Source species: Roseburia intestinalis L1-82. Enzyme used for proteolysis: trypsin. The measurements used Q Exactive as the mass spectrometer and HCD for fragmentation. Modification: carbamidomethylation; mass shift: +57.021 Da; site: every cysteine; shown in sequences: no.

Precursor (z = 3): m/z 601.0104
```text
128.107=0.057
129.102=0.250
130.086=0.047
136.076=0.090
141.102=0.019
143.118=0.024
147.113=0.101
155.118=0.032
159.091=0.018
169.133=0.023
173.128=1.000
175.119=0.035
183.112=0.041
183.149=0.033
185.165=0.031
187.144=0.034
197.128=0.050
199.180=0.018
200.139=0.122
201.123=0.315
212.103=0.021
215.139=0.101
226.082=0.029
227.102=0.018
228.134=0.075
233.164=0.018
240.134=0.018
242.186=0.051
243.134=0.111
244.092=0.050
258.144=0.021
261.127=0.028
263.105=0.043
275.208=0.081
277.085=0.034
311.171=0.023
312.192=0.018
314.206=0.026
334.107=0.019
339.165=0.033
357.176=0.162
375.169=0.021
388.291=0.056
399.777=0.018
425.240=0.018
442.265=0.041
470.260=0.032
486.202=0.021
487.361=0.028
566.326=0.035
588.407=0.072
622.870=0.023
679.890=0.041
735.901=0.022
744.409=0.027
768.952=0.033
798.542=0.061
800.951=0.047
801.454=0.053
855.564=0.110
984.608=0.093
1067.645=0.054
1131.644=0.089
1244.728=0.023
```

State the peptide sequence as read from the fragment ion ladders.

Since the precursor at m/z 601.0104 has charge 3+, its neutral mass is 1800.009 Da.

y ladder, read from the C-terminal end, beginning with water plus a proton (19.018):
y1 147.113: +128.095 = K
y2 275.208: +128.095 = K
y3 388.291: +113.083 = L/I
y4 487.361: +99.070 = V
y5 588.407: +101.046 = T
y7 798.542: +210.135 = perhaps L/I + P (order unknown)
y8 855.564: +57.022 = G
y9 984.608: +129.044 = E
y10 1131.644: +147.036 = M(+15.99)
y11 1244.728: +113.084 = L/I
From: last y ion; to: whole peptide (MH+); difference: 556.29 = residues left unassigned

The b series goes from the N-terminus, and its starting value is a proton (1.007):
b2 201.123: +200.116 = perhaps L/I + S, or T + V (order unknown)
b3 314.206: +113.083 = L/I

The complement of y 1244.728 lies 243.09 from b 314.206: perhaps D + Q, or E + N, or G + W (order unknown)

Putting the steps together: [gap 200.116]L[gap 243.09]LM[+15.9949]EG[gap 210.135]TVLKK. This is not a full sequence. Leu and Ile weigh the same, so both are written L.

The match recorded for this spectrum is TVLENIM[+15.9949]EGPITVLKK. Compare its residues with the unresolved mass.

- TV: calculated 200.116, observed 200.116
- EN: calculated 243.086, observed 243.09
- PI: calculated 210.137, observed 210.135
Peptide mass: 1800.007 Da (calculated).

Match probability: 0.99
Peak identities: 173.13 [a2], 201.12 [b2], 129.10 [y1-18], 357.18 [LEN internal], 200.14 [NI-28 internal], 243.13 [LE internal], 855.56 [y8], 147.11 [y1], 215.14 [IT internal], 984.61 [y9], 1131.64 [y10], 275.21 [y2], 228.13 [NI internal], 588.41 [y5], 798.54 [y7], 388.29 [y3], 1067.65 [y10-64], 801.45 [y14^2 isotope], 242.19 [LK internal], 244.09 [EN internal], 197.13 [IT-18 internal], 130.09 [y1-17], 800.95 [y14^2], 679.89 [y12^2], 183.11 [b2-18], 566.33 [y10^2], 187.14 [IT-28 internal], 277.09 [M[+15.9949]E internal], 768.95 [y14-64^2], 339.17 [LEN-18 internal], 470.26 [LENI internal], 226.08 [EN-18 internal], 487.36 [y4], 261.13 [IM[+15.9949] internal], 744.41 [y13^2], 314.21 [b3], 1244.73 [y11], 622.87 [y11^2], 735.90 [y13-17^2], 375.17 [NIM[+15.9949] internal], 334.11 [M[+15.9949]EG internal], 425.24 [b4-18], 312.19 [PIT internal], 399.78 [y7^2]